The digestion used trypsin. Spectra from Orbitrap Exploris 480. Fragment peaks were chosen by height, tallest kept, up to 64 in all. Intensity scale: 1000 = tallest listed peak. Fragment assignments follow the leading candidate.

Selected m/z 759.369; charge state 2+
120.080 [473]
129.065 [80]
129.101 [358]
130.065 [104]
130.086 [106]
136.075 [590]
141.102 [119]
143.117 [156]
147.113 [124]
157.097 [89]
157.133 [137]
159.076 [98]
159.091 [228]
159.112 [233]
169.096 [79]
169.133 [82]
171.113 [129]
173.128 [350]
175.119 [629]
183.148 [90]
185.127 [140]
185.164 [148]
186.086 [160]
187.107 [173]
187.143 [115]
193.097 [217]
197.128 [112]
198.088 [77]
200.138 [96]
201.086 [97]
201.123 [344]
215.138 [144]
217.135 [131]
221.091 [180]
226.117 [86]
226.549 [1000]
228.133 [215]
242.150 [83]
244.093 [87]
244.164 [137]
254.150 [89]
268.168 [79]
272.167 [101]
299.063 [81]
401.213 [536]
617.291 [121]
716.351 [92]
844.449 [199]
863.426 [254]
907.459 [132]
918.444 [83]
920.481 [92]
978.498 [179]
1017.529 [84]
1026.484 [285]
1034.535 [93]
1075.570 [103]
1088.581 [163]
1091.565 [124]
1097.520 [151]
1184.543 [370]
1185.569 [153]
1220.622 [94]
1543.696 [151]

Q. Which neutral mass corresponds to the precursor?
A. The neutral mass is 1516.723 Da, from (m/z − 1.00728) × 2.

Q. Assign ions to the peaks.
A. y1 (175.119) | y3 (401.213) | y5 (617.291) | y6 (716.351) | y7 (863.426) | y8 (1026.484) | y9 (1097.520) | y10 (1184.543) | b2 (221.091) | a2 (193.097) | immonium F (120.080) | immonium Y (136.075)

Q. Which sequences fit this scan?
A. GYISAYFVTDPER - 0.99

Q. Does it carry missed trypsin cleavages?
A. Missed sites: 0.

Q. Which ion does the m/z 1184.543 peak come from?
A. The m/z 1184.543 peak is y10, meaning the last 10 residues (SAYFVTDPER), charge 1+.